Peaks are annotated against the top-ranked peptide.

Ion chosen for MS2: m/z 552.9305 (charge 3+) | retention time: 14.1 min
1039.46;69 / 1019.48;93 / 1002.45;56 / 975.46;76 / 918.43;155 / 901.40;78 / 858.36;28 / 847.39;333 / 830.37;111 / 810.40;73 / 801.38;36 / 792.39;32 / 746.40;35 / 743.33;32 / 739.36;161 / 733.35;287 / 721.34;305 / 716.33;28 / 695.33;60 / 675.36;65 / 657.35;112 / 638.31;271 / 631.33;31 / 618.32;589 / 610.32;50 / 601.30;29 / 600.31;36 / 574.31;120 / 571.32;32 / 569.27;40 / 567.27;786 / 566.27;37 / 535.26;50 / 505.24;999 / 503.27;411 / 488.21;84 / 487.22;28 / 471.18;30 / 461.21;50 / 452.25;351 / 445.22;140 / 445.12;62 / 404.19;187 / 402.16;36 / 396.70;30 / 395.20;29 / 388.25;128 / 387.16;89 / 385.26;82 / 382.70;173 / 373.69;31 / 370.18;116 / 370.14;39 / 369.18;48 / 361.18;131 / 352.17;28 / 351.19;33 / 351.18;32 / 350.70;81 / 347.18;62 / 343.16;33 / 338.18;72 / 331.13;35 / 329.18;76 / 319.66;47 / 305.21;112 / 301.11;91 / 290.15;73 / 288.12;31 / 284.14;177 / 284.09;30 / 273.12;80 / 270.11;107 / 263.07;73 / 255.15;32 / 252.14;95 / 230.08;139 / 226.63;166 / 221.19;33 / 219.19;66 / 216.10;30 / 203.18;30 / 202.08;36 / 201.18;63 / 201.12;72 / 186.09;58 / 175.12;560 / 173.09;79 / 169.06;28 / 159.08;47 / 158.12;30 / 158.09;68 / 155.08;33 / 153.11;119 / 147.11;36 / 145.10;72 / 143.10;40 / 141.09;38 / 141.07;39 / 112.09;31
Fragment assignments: {"175.12": "y1", "290.15": "y2", "404.19": "y3", "505.24": "y4", "618.32": "y5", "733.35": "y6", "847.39": "y7", "918.43": "y8", "1019.48": "y9", "452.25": "b1", "567.27": "b2", "638.31": "b3", "739.36": "b4", "810.40": "b5", "1039.46": "b7", "158.09": "y1-17", "273.12": "y2-17", "387.16": "y3-17", "487.22": "y4-18", "488.21": "y4-17", "600.31": "y5-18", "601.30": "y5-17", "716.33": "y6-17", "830.37": "y7-17", "901.40": "y8-17", "1002.45": "y9-17", "503.27": "b2-64", "574.31": "b3-64", "675.36": "b4-64", "721.34": "b4-18", "746.40": "b5-64", "792.39": "b5-18", "975.46": "b7-64", "610.32": "a3", "145.10": "int(AT-28)", "155.08": "int(AT-18)", "173.09": "int(AT)", "186.09": "int(AN)", "202.08": "int(ND-28)", "216.10": "int(TN)", "230.08": "int(ND)", "270.11": "int(DAT-18)", "288.12": "int(DAT)", "301.11": "int(AND)", "329.18": "int(ITN)", "331.13": "int(TND)", "343.16": "int(NDI)", "402.16": "int(TAND)", "112.09": "Imm-R-17", "305.21": "whole tag"}
Peptide call: (itraq8)-M(ox)DATANDITNDR (confident, 99%)
Precursor mass error: -1.9 ppm
Share of listed intensity explained: 71%
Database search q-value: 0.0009
Source protein: Protein disulfide-isomerase A4 (Pdia4, P38659)
Observed mass: 1655.770 Da
Residues whose order the peaks leave open: none

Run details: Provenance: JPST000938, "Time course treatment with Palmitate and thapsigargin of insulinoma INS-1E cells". Species sampled: Rattus rattus. Cleavage enzyme: trypsin. Instrument: LTQ Orbitrap Velos, HCD.